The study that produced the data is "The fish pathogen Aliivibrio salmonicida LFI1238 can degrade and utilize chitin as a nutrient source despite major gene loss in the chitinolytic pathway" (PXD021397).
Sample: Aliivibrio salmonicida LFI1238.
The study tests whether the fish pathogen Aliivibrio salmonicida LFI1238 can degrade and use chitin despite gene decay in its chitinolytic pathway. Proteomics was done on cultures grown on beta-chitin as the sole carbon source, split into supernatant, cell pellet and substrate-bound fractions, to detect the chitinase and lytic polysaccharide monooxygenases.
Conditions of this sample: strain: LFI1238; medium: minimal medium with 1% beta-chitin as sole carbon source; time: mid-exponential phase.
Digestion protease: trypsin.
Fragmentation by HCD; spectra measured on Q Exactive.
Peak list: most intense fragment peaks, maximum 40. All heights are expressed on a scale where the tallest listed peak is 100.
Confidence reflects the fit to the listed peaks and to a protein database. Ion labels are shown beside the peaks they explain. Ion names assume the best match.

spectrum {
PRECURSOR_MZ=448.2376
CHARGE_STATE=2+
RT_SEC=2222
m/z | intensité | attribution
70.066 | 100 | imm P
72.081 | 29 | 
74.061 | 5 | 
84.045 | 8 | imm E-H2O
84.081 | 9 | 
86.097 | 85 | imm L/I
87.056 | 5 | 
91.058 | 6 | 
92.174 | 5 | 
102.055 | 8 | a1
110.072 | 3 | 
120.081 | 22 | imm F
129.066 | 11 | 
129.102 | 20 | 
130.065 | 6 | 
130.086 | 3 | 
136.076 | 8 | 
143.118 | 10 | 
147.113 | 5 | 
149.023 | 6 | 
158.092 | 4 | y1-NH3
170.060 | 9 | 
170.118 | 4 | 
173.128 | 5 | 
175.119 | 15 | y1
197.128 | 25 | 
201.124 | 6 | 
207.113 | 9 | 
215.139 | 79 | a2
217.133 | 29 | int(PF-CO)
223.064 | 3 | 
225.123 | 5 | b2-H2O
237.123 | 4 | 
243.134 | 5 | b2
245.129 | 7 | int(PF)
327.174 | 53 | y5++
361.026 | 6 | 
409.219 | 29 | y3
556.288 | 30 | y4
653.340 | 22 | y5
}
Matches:
1) EIPFSFR	98%
Elemental formula: C43H62N10O11
Cleavages seen: 4 of 6
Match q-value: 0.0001
Protein: Uncharacterized protein (VSAL_II0585, B6ERK6)
Protein positions: 15-21
Species: Aliivibrio salmonicida
Precursor neutral mass: 894.461 Da
Order taken from the database: E1-I2, S5-F6